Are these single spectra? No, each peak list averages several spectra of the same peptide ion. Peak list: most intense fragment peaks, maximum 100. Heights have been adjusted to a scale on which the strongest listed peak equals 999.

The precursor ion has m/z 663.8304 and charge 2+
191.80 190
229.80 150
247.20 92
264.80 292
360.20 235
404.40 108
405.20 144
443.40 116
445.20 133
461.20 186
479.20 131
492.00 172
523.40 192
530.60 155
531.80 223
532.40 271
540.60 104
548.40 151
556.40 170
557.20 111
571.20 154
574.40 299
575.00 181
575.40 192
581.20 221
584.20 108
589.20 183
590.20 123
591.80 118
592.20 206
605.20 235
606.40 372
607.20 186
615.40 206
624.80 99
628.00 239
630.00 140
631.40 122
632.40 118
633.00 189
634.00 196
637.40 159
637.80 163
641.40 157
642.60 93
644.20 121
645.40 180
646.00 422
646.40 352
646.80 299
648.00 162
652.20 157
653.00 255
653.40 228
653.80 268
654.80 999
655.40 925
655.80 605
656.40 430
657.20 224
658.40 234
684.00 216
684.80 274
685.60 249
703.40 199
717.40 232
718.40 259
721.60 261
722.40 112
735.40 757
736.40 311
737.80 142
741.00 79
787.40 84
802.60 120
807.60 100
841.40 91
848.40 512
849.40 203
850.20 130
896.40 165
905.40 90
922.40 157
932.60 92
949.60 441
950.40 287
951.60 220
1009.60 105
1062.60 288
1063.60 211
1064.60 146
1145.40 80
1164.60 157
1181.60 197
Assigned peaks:
405.20 → y4
606.40 → y6
735.40 → y7
848.40 → y8
949.60 → y9
1062.60 → y10
479.20 → b4
592.20 → b5
922.40 → b8
1009.60 → b9
247.20 → b2-H2O
360.20 → b3-H2O
461.20 → b4-H2O
574.40 → b5-H2O
703.40 → b6-H2O
905.40 → b8-NH3
654.80 → precursor-H2O++
736.40 → y7 isotope
849.40 → y8 isotope
950.40 → y9 isotope
1063.60 → y10 isotope
Candidate sequences:
1. YTLTLENSSGNK, very high, 99%
Modifications: none | Molecular formula: C56H91N15O22 | Explained intensity: 30% | Cleavages seen: 7 of 11

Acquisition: The sample was prepared from Danio rerio. The spectra were recorded with CID fragmentation. MS2 resolution: low (0.5 m/z tolerance).